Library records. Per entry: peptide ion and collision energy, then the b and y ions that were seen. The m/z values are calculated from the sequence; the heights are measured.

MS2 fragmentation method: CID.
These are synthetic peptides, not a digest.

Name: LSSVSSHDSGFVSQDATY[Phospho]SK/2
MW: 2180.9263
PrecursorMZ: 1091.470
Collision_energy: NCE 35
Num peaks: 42
387.224 50 b4
477.174 170 y3
552.751 40 b11 2+
561.288 100 b6
578.222 40 y4
641.771 20 y11 2+
649.259 350 y5
685.287 20 y12 2+
698.347 100 b7
709.831 50 b14 2+
764.286 80 y6
802.863 60 b16 2+
811.330 130 y14 2+
813.374 290 b8
853.387 50 b17 2+
854.846 60 y15 2+
898.362 250 y16 2+
900.406 100 b9
947.896 220 y17 2+
957.427 90 b10
974.902 70 b18 2+
979.377 999 y8
991.412 340 y18 2+
1018.418 130 b19 2+
1034.928 220 y19 2+
1078.445 230 y9
1104.496 170 b11
1203.564 729 b12
1225.514 70 y10
1282.535 190 y11
1290.596 90 b13
1369.567 310 y12
1418.655 280 b14
1484.594 200 y13
1533.682 380 b15
1604.719 240 b16
1621.653 50 y14
1705.766 60 b17
1708.685 110 y15
1795.717 90 y16
1894.786 30 y17
1948.796 90 b18

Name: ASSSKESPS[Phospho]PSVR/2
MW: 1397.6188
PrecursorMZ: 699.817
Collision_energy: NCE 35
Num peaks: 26
246.108 10 b3
274.187 50 y2
333.140 30 b4
339.159 30 b7 2+
361.219 20 y3
361.665 10 y6 2+
458.272 999 y4
461.235 50 b5
533.750 40 y9 2+
563.227 30 b11 2+
577.266 110 y10 2+
590.278 220 b6
620.782 230 y11 2+
625.271 140 y5
664.298 120 y12 2+
677.310 589 b7
722.323 260 y6
774.363 50 b8
809.355 130 y7
938.398 130 y8
941.361 120 b9
1038.414 20 b10
1066.493 50 y9
1153.525 20 y10
1224.514 60 b12
1240.557 30 y11

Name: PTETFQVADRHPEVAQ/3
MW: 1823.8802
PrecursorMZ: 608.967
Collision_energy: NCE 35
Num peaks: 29
199.108 20 b2
218.114 30 y2
317.182 10 y3
328.150 10 b3
418.722 40 y7 2+
429.198 10 b4
543.277 120 y5
561.289 280 y10 2+
573.283 30 b10 2+
576.266 30 b5
625.318 20 y11 2+
641.812 100 b11 2+
680.336 20 y6
690.339 50 b12 2+
698.852 60 y12 2+
704.325 20 b6
749.376 130 y13 2+
754.860 290 b13 2+
803.393 20 b7
804.394 450 b14 2+
813.897 519 y14 2+
836.437 20 y7
839.913 999 b15 2+
864.421 350 y15 2+
951.464 10 y8
989.457 30 b9
1022.501 20 y9
1145.559 10 b10
1282.617 20 b11

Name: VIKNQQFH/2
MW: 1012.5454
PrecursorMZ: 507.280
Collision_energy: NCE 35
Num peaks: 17
156.077 94 y1
213.160 75 b2
228.152 19 b4 2+
303.145 94 y2
341.255 57 b3
356.211 38 b6 2+
401.204 999 y6 2+
429.745 113 b7 2+
431.204 113 y3
455.298 132 b4
457.746 396 y7 2+
559.262 302 y4
583.356 207 b5
673.305 641 y5
711.415 132 b6
801.400 698 y6
858.483 226 b7

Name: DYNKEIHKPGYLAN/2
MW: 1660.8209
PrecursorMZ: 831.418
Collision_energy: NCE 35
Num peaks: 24
279.098 30 b2
393.140 45 b3
521.235 76 b4
571.304 30 y10 2+
591.799 15 b10 2+
634.320 818 y6
635.351 363 y11 2+
650.278 212 b5
673.330 106 b11 2+
692.373 151 y12 2+
729.872 424 b12 2+
762.414 469 y7
763.362 530 b6
765.391 999 b13 2+
773.904 666 y13 2+
899.473 469 y8
900.421 878 b7
1012.557 318 y9
1028.516 833 b8
1125.569 61 b9
1141.600 242 y10
1182.590 30 b10
1269.695 30 y11
1345.654 30 b11

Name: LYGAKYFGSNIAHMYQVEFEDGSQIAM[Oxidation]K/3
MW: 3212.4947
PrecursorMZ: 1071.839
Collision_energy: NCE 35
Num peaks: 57
334.176 88 b3
365.185 88 y3
405.213 59 b4
478.269 59 y4
533.308 59 b5
571.263 29 y10 2+
607.814 59 b11 2+
643.332 29 b12 2+
685.319 59 y12 2+
693.360 88 y6
696.372 147 b6
711.862 264 b13 2+
749.348 59 y13 2+
750.381 500 y7
777.382 264 b14 2+
830.880 88 y14 2+
843.440 235 b7
858.914 206 b15 2+
865.408 500 y8
896.400 147 y15 2+
900.461 88 b8
922.943 793 b16 2+
964.930 441 y16 2+
972.477 999 b17 2+
987.493 235 b9
994.451 382 y9
1000.448 147 y17 2+
1036.999 646 b18 2+
1056.990 147 y18 2+
1101.536 206 b10
1110.533 411 b19 2+
1114.012 29 y19 2+
1141.519 470 y10
1157.528 176 y20 2+
1175.054 676 b20 2+
1186.038 147 y21 2+
1214.620 118 b11
1232.568 823 b21 2+
1259.573 294 y22 2+
1261.078 264 b22 2+
1270.562 646 y11
1285.658 323 b12
1304.594 118 b23 2+
1341.104 793 y23 2+
1368.624 353 b24 2+
1369.630 470 y12
1405.152 118 y24 2+
1422.716 59 b13
1425.166 823 b25 2+
1440.670 176 y25 2+
1460.684 529 b26 2+
1469.181 176 y26 2+
1497.689 206 y13
1534.202 294 b27 2+
1660.752 353 y14
1716.820 29 b15
1791.793 59 y15

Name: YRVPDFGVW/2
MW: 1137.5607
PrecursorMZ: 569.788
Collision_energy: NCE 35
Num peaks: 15
205.097 330 y1
304.166 60 y2
320.172 40 b2
361.187 20 y3
418.208 30 b7 2+
419.240 110 b3
467.743 330 b8 2+
508.255 60 y4
516.293 20 b4
631.320 80 b5
720.335 80 y6
778.388 90 b6
819.404 50 y7
835.410 100 b7
934.478 999 b8